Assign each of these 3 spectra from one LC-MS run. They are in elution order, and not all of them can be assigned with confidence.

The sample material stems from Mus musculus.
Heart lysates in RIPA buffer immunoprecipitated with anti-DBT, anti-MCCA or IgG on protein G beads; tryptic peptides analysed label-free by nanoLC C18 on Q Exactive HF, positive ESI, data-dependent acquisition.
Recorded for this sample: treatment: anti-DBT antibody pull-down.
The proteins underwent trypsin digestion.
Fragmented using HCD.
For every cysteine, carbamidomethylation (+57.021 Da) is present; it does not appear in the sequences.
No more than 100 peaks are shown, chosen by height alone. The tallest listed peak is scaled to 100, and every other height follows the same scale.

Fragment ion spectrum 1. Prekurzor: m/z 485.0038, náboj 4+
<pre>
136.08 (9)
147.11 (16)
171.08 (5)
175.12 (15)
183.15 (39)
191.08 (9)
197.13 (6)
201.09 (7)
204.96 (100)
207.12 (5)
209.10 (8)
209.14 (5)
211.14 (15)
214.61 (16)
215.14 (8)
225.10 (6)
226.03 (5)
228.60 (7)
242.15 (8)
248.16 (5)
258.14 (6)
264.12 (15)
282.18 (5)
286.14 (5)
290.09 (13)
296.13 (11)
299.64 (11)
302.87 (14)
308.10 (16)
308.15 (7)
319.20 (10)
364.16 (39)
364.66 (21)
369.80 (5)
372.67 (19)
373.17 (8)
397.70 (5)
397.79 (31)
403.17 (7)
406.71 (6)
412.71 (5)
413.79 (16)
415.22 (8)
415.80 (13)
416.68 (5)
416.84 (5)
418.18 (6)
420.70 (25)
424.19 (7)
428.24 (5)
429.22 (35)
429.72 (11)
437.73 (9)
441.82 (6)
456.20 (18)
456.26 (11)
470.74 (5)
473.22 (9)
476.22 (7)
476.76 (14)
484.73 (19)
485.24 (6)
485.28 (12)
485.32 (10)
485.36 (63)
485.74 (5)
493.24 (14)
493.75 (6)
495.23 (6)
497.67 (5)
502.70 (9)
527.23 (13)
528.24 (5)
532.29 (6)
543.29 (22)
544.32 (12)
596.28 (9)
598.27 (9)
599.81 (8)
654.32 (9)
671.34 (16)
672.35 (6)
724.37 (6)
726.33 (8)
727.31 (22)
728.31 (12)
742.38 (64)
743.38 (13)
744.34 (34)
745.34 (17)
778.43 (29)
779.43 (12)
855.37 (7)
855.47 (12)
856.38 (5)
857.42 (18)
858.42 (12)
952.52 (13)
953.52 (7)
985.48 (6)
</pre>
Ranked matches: no peptide assigned

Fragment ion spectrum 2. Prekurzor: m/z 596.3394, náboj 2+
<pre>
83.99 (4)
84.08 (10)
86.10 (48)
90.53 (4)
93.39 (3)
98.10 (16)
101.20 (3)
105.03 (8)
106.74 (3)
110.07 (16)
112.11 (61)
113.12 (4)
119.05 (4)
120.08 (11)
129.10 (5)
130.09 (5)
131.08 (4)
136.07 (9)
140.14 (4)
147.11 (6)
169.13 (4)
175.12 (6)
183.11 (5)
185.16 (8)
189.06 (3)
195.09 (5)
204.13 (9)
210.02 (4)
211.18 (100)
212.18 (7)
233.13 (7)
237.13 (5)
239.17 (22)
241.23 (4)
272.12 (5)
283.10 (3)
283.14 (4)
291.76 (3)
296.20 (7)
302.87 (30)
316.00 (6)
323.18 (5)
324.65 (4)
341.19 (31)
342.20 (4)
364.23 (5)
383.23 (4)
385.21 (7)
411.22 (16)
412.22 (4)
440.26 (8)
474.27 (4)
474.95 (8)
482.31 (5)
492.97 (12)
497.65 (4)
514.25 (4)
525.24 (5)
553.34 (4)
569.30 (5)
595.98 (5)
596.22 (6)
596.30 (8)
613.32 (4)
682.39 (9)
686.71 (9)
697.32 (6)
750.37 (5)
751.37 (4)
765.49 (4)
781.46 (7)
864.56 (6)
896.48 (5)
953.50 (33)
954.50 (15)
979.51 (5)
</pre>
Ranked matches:
* [Delta:H(2)C(2)]-VLGDVIEVHGK: 85%
Mods: an acetaldehyde adduct on the N-terminus
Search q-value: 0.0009
Protein match: Alpha-crystallin B chain (Cryab, P23927)
Order not fixed by the main ion series: V1-L2
Fragment assignments:
a2 211.18
imm(L/I) 86.10
y9 953.50
y3 341.19
b2 239.17
imm(H) 110.07
b4 411.22
a1 98.10
y9 isotope 954.50
imm(K-NH3) 84.08
y2 204.13
y6 682.39
y4 440.26
a2 isotope 212.18
b3 296.20
y7 781.46
LGDV internal 385.21
y1 147.11
GDV internal 272.12
y3-H2O 323.18
VH internal 237.13
y1-NH3 130.09
y1-H2O 129.10
y5 569.30
HG internal 195.09
y8 896.48
b4 isotope 412.22
a4 383.23
VIE internal 342.20

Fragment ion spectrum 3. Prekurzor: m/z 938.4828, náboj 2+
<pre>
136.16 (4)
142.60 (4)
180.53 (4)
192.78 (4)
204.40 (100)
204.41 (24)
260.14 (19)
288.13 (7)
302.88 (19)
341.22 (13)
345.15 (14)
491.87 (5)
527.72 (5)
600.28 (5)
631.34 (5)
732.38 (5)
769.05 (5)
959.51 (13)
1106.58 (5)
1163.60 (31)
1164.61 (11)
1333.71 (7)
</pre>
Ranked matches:
* [Delta:H(2)C(2)]-NFGPTGIGFGGLTQQVEK: 85%
Mods: an acetaldehyde adduct on the N-terminus
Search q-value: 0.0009
Protein match: Cysteine and glycine-rich protein 3 (Csrp3, P50462)
Order not fixed by the main ion series: N1-F2, P4-T5, G10-L12, Q14-K18
Fragment assignments:
y11 1163.60
a2 260.14
b3 345.15
y9 959.51
y11 isotope 1164.61
y13 1333.71
b2 288.13
y10 1106.58
y5 631.34
b6 600.28
y6 732.38